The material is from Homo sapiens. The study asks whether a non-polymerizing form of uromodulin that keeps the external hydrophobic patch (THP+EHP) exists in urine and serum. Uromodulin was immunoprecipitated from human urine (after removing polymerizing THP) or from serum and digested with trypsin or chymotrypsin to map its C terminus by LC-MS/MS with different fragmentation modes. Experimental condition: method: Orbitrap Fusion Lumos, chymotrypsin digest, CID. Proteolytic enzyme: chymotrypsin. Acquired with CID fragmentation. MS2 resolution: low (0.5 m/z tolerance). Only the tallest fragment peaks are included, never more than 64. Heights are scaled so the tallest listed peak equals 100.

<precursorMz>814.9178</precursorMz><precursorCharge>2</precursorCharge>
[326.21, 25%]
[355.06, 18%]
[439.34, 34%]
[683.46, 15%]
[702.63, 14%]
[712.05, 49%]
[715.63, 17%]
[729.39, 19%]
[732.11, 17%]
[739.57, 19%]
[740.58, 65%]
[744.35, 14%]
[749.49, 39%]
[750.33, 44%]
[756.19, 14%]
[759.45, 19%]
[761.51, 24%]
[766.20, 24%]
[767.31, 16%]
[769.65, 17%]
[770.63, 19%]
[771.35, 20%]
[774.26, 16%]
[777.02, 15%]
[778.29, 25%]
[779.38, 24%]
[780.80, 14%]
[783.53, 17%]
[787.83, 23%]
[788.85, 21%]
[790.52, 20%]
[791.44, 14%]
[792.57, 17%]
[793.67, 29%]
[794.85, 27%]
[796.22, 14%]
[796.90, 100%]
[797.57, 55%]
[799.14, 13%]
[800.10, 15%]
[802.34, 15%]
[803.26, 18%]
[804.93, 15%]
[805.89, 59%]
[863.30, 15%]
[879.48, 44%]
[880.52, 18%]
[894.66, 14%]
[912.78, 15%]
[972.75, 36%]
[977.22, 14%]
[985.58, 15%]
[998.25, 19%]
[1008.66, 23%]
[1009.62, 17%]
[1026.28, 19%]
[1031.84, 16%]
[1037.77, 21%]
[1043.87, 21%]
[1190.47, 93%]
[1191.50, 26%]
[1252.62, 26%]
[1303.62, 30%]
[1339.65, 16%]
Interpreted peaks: {"1190.47": "y11", "805.89": "precursor-H2O++", "750.33": "y7", "879.48": "b8", "439.34": "b4", "1303.62": "y12", "1252.62": "b11", "1191.50": "y11 M+1", "326.21": "b3", "1008.66": "b9", "880.52": "b8 M+1", "1009.62": "b9 M+1", "1339.65": "b12", "863.30": "y8"}
Peptide matches:
- VILLPDDIEDESTGL 0.99
Formula: C71H117N15O28; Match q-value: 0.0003; Protein match: Leukocyte elastase inhibitor (SERPINB1, P30740); Neutral mass: 1627.821 Da; Specificity: one end was not made by the enzyme; Order not shown by the fragments: V1-L3, P5-D7, D10-E11, T13-L15